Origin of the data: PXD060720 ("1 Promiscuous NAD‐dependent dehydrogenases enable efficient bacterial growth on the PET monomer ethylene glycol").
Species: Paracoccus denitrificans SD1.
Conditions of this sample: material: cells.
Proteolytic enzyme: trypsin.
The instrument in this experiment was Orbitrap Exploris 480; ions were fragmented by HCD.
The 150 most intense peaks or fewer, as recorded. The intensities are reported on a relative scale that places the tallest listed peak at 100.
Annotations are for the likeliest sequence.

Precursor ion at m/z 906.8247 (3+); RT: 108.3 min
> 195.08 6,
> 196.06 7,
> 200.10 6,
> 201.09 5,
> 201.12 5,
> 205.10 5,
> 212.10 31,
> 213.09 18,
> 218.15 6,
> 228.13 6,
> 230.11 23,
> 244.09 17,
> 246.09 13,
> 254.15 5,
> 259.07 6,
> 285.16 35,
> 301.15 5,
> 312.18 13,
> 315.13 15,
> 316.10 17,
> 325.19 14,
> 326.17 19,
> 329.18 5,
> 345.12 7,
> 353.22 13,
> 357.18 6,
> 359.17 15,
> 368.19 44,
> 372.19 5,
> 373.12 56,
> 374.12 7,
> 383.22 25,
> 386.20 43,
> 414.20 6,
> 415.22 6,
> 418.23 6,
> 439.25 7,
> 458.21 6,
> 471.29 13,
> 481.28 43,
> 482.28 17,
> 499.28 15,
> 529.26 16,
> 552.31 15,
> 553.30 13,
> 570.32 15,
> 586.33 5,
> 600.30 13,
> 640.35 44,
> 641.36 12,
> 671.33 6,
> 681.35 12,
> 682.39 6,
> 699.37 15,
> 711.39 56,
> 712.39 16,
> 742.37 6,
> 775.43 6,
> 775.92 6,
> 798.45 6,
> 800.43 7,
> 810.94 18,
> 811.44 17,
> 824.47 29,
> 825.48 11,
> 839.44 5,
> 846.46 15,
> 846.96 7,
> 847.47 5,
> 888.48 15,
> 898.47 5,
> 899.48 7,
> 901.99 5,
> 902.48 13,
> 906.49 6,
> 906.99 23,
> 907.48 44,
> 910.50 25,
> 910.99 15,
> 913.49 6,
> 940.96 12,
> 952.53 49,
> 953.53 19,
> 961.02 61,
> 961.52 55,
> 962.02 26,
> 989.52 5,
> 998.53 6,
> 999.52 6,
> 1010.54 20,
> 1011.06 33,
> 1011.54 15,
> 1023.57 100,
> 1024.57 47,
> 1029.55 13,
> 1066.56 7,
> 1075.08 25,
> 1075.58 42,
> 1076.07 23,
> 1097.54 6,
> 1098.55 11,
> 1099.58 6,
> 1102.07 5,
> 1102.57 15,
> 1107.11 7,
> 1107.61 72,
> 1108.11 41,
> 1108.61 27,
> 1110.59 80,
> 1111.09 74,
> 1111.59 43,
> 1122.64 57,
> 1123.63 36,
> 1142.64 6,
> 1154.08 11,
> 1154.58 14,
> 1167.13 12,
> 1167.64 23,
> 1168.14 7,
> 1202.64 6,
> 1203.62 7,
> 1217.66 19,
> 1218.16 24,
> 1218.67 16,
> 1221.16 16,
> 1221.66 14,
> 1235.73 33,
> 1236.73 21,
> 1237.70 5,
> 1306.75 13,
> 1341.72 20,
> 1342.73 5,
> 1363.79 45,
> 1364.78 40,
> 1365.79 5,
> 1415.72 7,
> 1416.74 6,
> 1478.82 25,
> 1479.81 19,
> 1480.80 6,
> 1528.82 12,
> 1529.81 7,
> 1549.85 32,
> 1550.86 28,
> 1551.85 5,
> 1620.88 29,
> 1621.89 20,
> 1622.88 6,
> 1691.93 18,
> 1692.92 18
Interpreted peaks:
* 312.18 = y2 +HR
* 383.22 = y3 +A
* 640.35 = y6 +GTV
* 711.39 = y7 +A
* 824.47 = y8 +L
* 952.53 = y9 +Q
* 1023.57 = y10 +A
* 1122.64 = y11 +V
* 1235.73 = y12 +L
* 1306.75 = y13 +A
* 1363.79 = y14 +G
* 682.39 = y14++
* 1478.82 = y15 +D
* 1549.85 = y16 +A
* 775.43 = y16++
* 1620.88 = y17 +A
* 810.94 = y17++
* 1691.93 = y18 +A
* 846.46 = y18++
* 910.50 = y19++ +Q
* 961.02 = y20++ +T
* 1010.54 = y21++ +V
* 1075.08 = y22++ +E
* 1110.59 = y23++ +A
* 1167.13 = y24++ +L
* 1217.66 = y25++ +T
* 285.16 = b3 +GVQ
* 386.20 = b4 +T
* 499.28 = b5 +L
* 570.32 = b6 +A
* 699.37 = b7 +E
* 798.45 = b8 +V
* 899.48 = b9 +T
* 901.99 = y19-NH3++
* 1066.56 = y22-NH3++
* 1102.07 = y23-NH3++
* 368.19 = b4-H2O
* 481.28 = b5-H2O
* 552.31 = b6-H2O
* 553.30 = b6-NH3
* 681.35 = b7-H2O
* 471.29 = a5
* 200.10 = internal QA
* 201.09 = internal AE
* 201.12 = internal VT
* 212.10 = internal QT-H2O
* 228.13 = internal VQ
* 230.11 = internal QT
* 244.09 = internal ADG
* 301.15 = internal TQA
* 315.13 = internal AADG
* 329.18 = internal VQT
* 357.18 = internal DGAL
* 372.19 = internal TQAA
* 415.22 = internal TLAE
* 482.28 = b5-H2O 13C
* 641.36 = y6 13C
* 712.39 = y7 13C
* 775.92 = y16++ 13C
* 811.44 = y17++ 13C
* 825.48 = y8 13C
* 846.96 = y18++ 13C
* 847.47 = y18++ 13C2
* 910.99 = y19++ 13C
* 953.53 = y9 13C
* 961.52 = y20++ 13C
* 962.02 = y20++ 13C2
* 1024.57 = y10 13C
* 1075.58 = y22++ 13C
* 1076.07 = y22++ 13C2
* 1111.09 = y23++ 13C
* 1111.59 = y23++ 13C2
* 1123.63 = y11 13C
* 1167.64 = y24++ 13C
* 1168.14 = y24++ 13C2
* 1218.16 = y25++ 13C
* 1218.67 = y25++ 13C2
* 1236.73 = y12 13C
* 1364.78 = y14 13C
* 1365.79 = y14 13C2
* 1479.81 = y15 13C
* 1480.80 = y15 13C2
* 1550.86 = y16 13C
* 1551.85 = y16 13C2
* 1621.89 = y17 13C
* 1622.88 = y17 13C2
* 1692.92 = y18 13C
First choice: GVQTLAEVTQAAADGALVAQLAGTVAHR
Posterior probability: 0.99
PTMs: none
Calculated monoisotopic mass: 2717.4460 Da
Error: +2.3 ppm
Bonds covered: 22 of 27
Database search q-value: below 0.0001
Protein: DNA polymerase III subunit alpha (Pden_1762, A1B2W5)
Protein positions: 974-1001
Species: Paracoccus denitrificans
Neutral mass: 2717.452 Da
Order not fixed by the main ion series: G1-Q3, G23-V25, H27-R28